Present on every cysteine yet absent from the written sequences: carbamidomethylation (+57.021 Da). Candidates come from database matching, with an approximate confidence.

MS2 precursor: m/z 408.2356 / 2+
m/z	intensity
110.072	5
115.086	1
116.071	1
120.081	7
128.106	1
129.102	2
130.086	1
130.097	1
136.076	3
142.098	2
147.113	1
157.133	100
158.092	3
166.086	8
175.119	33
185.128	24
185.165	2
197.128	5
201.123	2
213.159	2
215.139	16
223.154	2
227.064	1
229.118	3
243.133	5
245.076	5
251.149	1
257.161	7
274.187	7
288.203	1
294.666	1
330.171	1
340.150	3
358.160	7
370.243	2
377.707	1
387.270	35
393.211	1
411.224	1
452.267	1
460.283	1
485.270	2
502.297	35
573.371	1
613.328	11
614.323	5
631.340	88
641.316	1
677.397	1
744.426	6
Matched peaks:
157.133,a2
158.092,y1-NH3
175.119,y1
185.128,b2
185.165,internal LV-CO
201.123,internal DL-CO
213.159,internal LV
215.139,internal LE-CO
227.064,internal ED-H2O
229.118,internal DL
243.133,internal LE
245.076,internal ED
257.161,y2-NH3
274.187,y2
340.150,internal LED-H2O
358.160,internal LED
370.243,y3-NH3
387.270,y3
485.270,y4-NH3
502.297,y4
613.328,y5-H2O
631.340,y5
744.426,y6
ID: ALEDLVR (almost certain)
Modified residues: none
Molecular formula: C35H62N10O12
Share of listed intensity explained: 87%
Bonds covered: 6 of 6
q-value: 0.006
Neutral mass: 814.457 Da

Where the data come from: Cleaved with trypsin. Precursors were fragmented using HCD; instrument: Q Exactive.